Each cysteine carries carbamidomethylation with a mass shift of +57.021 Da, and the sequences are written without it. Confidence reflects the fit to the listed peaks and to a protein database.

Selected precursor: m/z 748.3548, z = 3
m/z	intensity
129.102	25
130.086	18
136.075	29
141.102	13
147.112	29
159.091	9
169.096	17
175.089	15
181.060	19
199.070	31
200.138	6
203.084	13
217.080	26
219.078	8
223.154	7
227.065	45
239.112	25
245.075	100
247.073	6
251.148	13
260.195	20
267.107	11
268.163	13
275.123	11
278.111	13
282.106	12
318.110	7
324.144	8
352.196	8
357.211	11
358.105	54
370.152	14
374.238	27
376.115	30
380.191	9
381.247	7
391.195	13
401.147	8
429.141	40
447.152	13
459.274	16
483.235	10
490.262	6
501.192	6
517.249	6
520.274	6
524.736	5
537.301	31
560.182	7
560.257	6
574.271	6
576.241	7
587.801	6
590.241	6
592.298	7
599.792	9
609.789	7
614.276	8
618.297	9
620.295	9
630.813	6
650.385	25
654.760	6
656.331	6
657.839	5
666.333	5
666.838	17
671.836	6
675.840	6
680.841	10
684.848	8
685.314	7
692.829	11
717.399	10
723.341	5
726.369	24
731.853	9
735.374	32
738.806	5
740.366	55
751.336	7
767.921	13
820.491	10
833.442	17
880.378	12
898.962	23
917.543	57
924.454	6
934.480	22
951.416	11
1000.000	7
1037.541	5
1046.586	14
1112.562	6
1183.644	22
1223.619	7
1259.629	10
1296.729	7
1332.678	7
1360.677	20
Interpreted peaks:
129.102,y1-H2O
130.086,y1-NH3
136.075,imm(Y)
141.102,internal-PA-CO
147.112,y1
169.096,internal-PA
175.089,internal-MA-CO
203.084,internal-MA
217.080,a2
219.078,internal-DM-CO
223.154,internal-HL-CO
227.065,b2-H2O
239.112,internal-TH
245.075,b2
247.073,internal-DM
251.148,internal-HL
260.195,y2
267.107,internal-HE
268.163,internal-PAV
278.111,internal-YN
318.110,internal-DMA
352.196,internal-THL
357.211,y3-NH3
358.105,b3-H2O
370.152,internal-MTH
374.238,y3
376.115,b3
380.191,internal-LHE
381.247,internal-PAVL
391.195,internal-LYN
429.141,b4-H2O
447.152,b4
459.274,y8²⁺
483.235,internal-MTHL
490.262,internal-VLYN
501.192,internal-MMTH
517.249,internal-HLHE
520.274,y4-NH3
537.301,y4
560.182,b5-H2O
590.241,b10-H2O²⁺
650.385,y5
654.760,b11-H2O²⁺
717.399,y12²⁺
738.806,b13-H2O²⁺
767.921,y13²⁺
820.491,y7
833.442,y14²⁺
898.962,y15²⁺
917.543,y8
934.480,y16²⁺
1000.000,y17²⁺
1046.586,y9
1183.644,y10
1296.729,y11
Interpretation: EDMAMMTHLHEPAVLYNLK (0.99)
Formula: C98H155N25O29S3
Theoretical neutral mass: 2242.0585 Da
Error: -7.1 ppm
Bonds covered: 16 of 18
Residues whose order the peaks leave open: E1-D2, A13-V14

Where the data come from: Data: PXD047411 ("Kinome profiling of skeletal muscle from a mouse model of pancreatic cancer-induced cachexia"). Taxon: Mus musculus. The sample: strain: C57BL/6J; material: quadriceps muscle; extract: multiplexed kinase inhibitor bead enrichment. The proteins were cleaved with trypsin. Fragmentation by HCD; spectra measured on Q Exactive HF.